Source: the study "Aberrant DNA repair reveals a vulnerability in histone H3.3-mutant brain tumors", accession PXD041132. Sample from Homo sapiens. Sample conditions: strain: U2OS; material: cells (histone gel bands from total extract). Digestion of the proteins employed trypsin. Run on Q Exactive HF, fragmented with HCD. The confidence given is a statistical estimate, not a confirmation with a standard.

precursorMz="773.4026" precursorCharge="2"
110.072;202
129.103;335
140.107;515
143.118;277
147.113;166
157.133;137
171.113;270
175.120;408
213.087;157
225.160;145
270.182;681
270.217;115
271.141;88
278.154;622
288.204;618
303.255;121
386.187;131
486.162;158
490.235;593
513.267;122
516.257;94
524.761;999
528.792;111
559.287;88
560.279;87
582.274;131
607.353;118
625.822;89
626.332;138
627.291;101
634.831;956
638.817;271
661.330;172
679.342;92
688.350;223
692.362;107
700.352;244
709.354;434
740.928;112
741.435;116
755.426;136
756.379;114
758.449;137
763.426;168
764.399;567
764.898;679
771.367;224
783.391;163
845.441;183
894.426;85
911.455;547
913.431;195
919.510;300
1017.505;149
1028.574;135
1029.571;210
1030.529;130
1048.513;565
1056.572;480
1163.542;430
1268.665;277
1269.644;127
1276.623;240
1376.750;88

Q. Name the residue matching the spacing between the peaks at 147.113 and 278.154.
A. The spacing comes out at 131.041. That corresponds to methionine (M), residue mass 131.040.

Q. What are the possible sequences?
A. GLVLDHGARHPDMK
How sure: confident, 99%

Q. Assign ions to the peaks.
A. 110.07 immonium H; 129.10 y1-H2O; 143.12 a2; 147.11 y1; 171.11 b2; 213.09 int(PD); 270.18 b3; 278.15 y2; 490.24 y4; 524.76 y9^2+; 528.79 b10^2+; 582.27 y10^2+; 625.82 b12-H2O^2+; 627.29 y5; 634.83 b12^2+; 638.82 y11^2+; 679.34 y12-H2O^2+; 688.35 y12^2+; 700.35 b13^2+; 764.40 parent-H2O^2+; 764.90 parent-H2O^2+ isotope; 783.39 y6; 894.43 y8-NH3; 911.46 y8; 919.51 b9; 1028.57 a10; 1048.51 y9; 1056.57 b10; 1163.54 y10; 1268.67 b12; 1276.62 y11

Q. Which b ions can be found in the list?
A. b2, b3, b9, b10, b12 and b13.

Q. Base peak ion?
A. Ion: y9^2+. m/z: 524.761. Corresponds to the last 9 residues (HGARHPDMK), charge 2+.